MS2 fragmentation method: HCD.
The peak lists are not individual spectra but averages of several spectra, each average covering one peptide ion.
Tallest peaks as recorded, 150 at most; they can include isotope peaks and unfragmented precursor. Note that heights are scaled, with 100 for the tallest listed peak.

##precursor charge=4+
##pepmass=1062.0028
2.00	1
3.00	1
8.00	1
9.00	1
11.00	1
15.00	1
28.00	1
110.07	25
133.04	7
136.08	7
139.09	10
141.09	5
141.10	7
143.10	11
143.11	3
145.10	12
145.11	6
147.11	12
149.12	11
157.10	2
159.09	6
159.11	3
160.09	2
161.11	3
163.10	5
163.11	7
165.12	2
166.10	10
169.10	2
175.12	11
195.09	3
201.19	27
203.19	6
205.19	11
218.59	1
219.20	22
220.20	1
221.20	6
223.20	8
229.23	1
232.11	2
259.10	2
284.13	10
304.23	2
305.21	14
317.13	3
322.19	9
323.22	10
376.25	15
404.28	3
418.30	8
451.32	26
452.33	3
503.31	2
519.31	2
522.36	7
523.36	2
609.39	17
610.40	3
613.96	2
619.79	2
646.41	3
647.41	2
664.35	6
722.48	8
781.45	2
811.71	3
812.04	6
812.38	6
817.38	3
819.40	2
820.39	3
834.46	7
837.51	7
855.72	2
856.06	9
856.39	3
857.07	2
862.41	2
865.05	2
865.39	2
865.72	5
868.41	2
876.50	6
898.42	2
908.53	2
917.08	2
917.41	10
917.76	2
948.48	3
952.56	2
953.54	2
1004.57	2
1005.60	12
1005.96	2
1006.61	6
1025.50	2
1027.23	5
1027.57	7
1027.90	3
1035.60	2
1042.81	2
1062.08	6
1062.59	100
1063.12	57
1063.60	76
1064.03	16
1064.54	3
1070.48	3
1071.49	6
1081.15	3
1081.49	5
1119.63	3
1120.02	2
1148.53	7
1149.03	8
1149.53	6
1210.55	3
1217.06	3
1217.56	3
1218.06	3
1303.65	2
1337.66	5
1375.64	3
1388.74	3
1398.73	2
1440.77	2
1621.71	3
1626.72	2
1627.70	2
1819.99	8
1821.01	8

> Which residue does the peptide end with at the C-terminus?
Residue: lysine (K).

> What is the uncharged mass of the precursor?
By the relation M = (m/z − 1.00728) × 4, M is 4243.982 Da.

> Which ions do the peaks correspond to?
110.07 = imm H | 133.04 = imm C(cam) | 136.08 = imm Y | 159.09 = imm W | 284.13 = int. PAD | 305.21 = cleaved tag | 317.13 = int. C(+57.02)VG | 376.25 = b1 | 451.32 = y1 | 452.33 = y1 isotope | 503.31 = y7^2 | 522.36 = y2 | 523.36 = y2 isotope | 609.39 = y3 | 610.40 = y3 isotope | 664.35 = b3 | 722.48 = y4 | 811.71 = b18^3 | 812.04 = b18^3 isotope | 812.38 = b18^3 2nd isotope | 834.46 = b5 | 837.51 = y5 | 865.05 = b19^3 | 865.39 = b19^3 isotope | 865.72 = b19^3 2nd isotope | 908.53 = y6 | 917.08 = b21^3 | 1005.60 = y7 | 1005.96 = b14^2 | 1006.61 = y7 isotope | 1042.81 = b24^3 | 1070.48 = b15^2 | 1119.63 = y8 | 1120.02 = b16^2 | 1148.53 = b17^2 | 1149.03 = b17^2 isotope | 1149.53 = b17^2 2nd isotope | 1210.55 = b8 | 1217.06 = b18^2 | 1217.56 = b18^2 isotope | 1218.06 = b18^2 2nd isotope | 1626.72 = b11 | 1627.70 = b11 isotope

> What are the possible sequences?
(+304.21)-AC(+57.02)QVAC(+57.02)SEWN(+0.98)DIRDEVGHC(+57.02)VGVYDNPADLSAK(+304.21), probability 99%

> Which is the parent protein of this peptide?
Formate dehydrogenase, nitrate-inducible, iron-sulfur subunit (fdnH, P0AAJ3), residues 44 to 75.

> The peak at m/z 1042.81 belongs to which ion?
Ion b24^3 is the peak at m/z 1042.81: the first 24 residues (ACQVACSEWNDIRDEVGHCVGVYD), charge 3+.